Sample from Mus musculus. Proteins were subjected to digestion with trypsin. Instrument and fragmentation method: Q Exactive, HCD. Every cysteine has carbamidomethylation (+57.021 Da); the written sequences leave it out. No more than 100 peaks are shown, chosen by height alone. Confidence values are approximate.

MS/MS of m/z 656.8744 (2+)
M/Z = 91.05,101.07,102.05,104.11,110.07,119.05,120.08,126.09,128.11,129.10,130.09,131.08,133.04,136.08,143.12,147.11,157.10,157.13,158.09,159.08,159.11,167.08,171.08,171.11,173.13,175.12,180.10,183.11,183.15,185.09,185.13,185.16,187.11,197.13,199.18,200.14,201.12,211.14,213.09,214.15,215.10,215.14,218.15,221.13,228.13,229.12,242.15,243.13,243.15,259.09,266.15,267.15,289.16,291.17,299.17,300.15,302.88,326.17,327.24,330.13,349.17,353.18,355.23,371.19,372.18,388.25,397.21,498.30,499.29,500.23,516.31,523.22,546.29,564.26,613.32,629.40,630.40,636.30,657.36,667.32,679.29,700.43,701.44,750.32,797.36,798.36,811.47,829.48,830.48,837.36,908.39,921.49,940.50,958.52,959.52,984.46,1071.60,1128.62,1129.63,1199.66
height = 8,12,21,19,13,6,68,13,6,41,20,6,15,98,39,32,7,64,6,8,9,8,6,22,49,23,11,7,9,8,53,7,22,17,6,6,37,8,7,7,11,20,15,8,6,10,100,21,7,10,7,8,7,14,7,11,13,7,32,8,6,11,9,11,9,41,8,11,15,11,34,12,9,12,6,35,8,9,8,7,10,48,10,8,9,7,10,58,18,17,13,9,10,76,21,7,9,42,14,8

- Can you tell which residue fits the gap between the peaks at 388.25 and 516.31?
  The gap amounts to 128.06; the matching residue is glutamine (Q) at residue mass 128.06.

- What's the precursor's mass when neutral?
  Subtract 1.00728 from the m/z and multiply the result by 2: 1311.734 Da.

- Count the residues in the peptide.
  Its length is 12 residues.

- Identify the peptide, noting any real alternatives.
  1. LAGLEEALQK[Acetyl]AK (0.90)

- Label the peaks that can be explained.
  y1 +K at 147.11, y2 +A at 218.15, y3 +K[Acetyl] at 388.25, y4 +Q at 516.31, y5 +L at 629.40, y6 +A at 700.43, y7 +E at 829.48, y8 +E at 958.52, y9 +L at 1071.60, y10 +G at 1128.62, y11 +A at 1199.66, b2 +LA at 185.13, b3 +G at 242.15, b4 +L at 355.23, b6 +EE at 613.32, y1-H2O at 129.10, y1-NH3 at 130.09, y2-H2O at 200.14, y2-NH3 at 201.12, y4-H2O at 498.30, y4-NH3 at 499.29, y7-H2O at 811.47, y8-H2O at 940.50, a2 at 157.13, a3 at 214.15, a4 at 327.24, internal GL at 171.11, internal LE-CO at 215.14, internal LE at 243.13, internal EE at 259.09, internal QK[Acetyl] at 299.17, internal GLE at 300.15, internal EEA at 330.13, internal AGLE at 371.19, internal LEE at 372.18, immonium Q at 101.07, immonium E at 102.05, immonium K(ac)-NH3 at 126.09, immonium K(ac) at 143.12, b3 iso1 at 243.15, y5 iso1 at 630.40, y6 iso1 at 701.44, y7 iso1 at 830.48, y8 iso1 at 959.52, y10 iso1 at 1129.63